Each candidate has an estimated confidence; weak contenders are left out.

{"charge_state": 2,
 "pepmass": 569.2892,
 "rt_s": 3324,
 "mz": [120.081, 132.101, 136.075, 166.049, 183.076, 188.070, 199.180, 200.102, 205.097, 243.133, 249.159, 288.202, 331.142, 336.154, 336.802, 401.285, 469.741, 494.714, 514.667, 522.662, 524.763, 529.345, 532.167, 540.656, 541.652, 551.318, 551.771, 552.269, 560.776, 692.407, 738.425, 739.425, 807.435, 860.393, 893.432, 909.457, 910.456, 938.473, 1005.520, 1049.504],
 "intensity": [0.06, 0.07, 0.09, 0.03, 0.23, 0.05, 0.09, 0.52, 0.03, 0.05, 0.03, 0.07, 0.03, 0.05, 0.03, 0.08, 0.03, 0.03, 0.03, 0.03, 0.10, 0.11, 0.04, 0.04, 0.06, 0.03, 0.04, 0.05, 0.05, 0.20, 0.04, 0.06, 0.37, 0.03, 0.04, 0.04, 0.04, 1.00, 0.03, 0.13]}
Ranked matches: {"AQMDYQLRL": 0.99}
PTMs: none
Calculated mass: 1136.5648 Da
Precursor mass error: -0.9 ppm
Matched intensity: 74%
Bond coverage: 7 of 8
From protein: MPN domain-containing protein (MPND, Q8N594)
Protein positions: 365-373
Taxon: Homo sapiens
Order taken from the database: A1-Q2
What each peak is:
m/z 132.10: y1
m/z 288.20: y2
m/z 401.29: y3
m/z 529.35: y4
m/z 692.41: y5
m/z 807.44: y6
m/z 938.47: y7
m/z 469.74: y7²⁺
m/z 200.10: b2
m/z 331.14: b3
m/z 1049.50: y8-NH3
m/z 524.76: y8-H2O²⁺
m/z 183.08: b2-NH3
m/z 560.78: precursor-NH3²⁺
m/z 136.08: Imm-Y

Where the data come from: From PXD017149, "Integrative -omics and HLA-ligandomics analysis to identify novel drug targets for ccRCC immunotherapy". The analysed material came from Homo sapiens. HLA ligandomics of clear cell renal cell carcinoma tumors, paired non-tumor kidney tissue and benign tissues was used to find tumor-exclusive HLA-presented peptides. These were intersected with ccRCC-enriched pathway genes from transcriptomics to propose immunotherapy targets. Recorded for this sample: material: tumor tissue; clinical group: clear cell renal cell carcinoma; extract: HLA class I peptides (W6/32 immunoprecipitation). No protease was used to prepare these peptides. The instrument was LTQ Orbitrap, and the fragmentation method was HCD.